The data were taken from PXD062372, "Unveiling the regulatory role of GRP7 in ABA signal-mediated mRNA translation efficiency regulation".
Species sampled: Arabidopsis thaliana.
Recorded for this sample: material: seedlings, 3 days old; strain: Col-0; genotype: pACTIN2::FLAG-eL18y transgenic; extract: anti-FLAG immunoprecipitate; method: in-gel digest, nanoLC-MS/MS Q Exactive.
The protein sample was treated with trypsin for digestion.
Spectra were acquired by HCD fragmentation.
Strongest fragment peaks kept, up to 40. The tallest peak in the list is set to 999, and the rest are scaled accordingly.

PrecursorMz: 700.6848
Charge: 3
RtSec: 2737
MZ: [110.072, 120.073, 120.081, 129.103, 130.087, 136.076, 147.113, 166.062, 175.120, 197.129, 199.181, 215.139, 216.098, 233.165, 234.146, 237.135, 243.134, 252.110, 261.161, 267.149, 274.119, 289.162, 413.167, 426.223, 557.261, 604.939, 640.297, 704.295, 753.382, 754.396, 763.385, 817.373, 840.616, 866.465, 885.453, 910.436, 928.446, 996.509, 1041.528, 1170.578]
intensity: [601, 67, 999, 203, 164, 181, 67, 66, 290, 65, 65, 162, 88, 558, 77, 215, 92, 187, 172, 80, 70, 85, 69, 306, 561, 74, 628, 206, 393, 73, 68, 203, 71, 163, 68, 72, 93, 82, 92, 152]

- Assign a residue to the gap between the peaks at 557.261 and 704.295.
  The gap comes to 147.034. The residue that fits is methionine (M) with oxidation, residue mass 147.035.

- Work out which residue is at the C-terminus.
  That is arginine (R).

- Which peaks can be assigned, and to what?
  m/z 175.120: y1
m/z 289.162: y2
m/z 426.223: y3
m/z 557.261: y4
m/z 704.295: y5
m/z 817.373: y6
m/z 261.161: b2
m/z 928.446: b8
m/z 1041.528: b9
m/z 1170.578: b10
m/z 640.297: y5-CH4SO
m/z 753.382: y6-CH4SO
m/z 866.465: y7-CH4SO
m/z 910.436: b8-H2O
m/z 763.385: b13-H2O 2+
m/z 233.165: a2
m/z 215.139: int(EL-CO)
m/z 216.098: int(NT)
m/z 237.135: int(VH)
m/z 243.134: int(EL)
m/z 252.110: int(HN)
m/z 110.072: imm. H
m/z 120.081: imm. F

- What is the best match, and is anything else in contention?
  {"FIVHNTSELELLM[Oxidation]MHNR": "95%", "FIVHNTSELELLMM[Oxidation]HNR": "5%"}
These differ only in where the modification sits.